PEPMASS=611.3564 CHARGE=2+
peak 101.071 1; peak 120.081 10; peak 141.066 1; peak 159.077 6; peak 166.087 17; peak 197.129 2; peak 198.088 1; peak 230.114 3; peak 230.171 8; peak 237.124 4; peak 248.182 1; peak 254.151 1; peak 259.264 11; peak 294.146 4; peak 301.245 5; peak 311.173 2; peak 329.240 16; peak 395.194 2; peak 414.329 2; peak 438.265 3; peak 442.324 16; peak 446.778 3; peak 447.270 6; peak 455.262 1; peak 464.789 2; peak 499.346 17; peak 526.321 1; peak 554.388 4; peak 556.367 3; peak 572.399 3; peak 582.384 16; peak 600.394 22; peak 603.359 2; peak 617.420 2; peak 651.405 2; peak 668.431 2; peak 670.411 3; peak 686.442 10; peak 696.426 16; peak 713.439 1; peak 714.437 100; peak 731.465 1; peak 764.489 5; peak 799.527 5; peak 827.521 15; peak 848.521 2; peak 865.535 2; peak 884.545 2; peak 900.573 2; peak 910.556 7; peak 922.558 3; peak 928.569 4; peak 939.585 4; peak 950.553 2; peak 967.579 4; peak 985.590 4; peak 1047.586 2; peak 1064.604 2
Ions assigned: 166.087 is y1 +F; 237.124 is y2 +A; 294.146 is y3 +G; 395.194 is y4 +T; 329.240 is b1 +(tmt)-V; 442.324 is b2 +I; 499.346 is b3 +G; 600.394 is b4 +T; 714.437 is b5 +N; 827.521 is b6 +L; 928.569 is b7 +T; 985.590 is b8 +G; 582.384 is b4-H2O; 696.426 is b5-H2O; 910.556 is b7-H2O; 967.579 is b8-H2O; 301.245 is a1; 414.329 is a2; 572.399 is a4; 686.442 is a5; 799.527 is a6; 900.573 is a7; 141.066 is int GT-H2O; 159.077 is int GT; 230.114 is int TGA; 120.081 is imm(F); 230.171 is whole tag
Matches:
  (tmt)-VIGTNLTGAF (prob. 99%)
Mods: a TMT 6/10/11-plex tag on the N-terminus; Theoretical neutral mass: 1220.6968 Da; Error: +1.2 ppm; Intensity explained: 81%; Bond coverage: 9 of 9; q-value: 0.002; Protein match: Glucose 1-dehydrogenase (gdh, P12310); Location: 112-121; Termini: one end was not made by the enzyme

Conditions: Material from Bacillus subtilis PY79 was analysed. Sample details: strain: PY79; material: mature spores; extract: high pH reversed-phase peptide fraction; fraction: 6. Protein digestion was performed with trypsin. Instrument of acquisition: Orbitrap Fusion.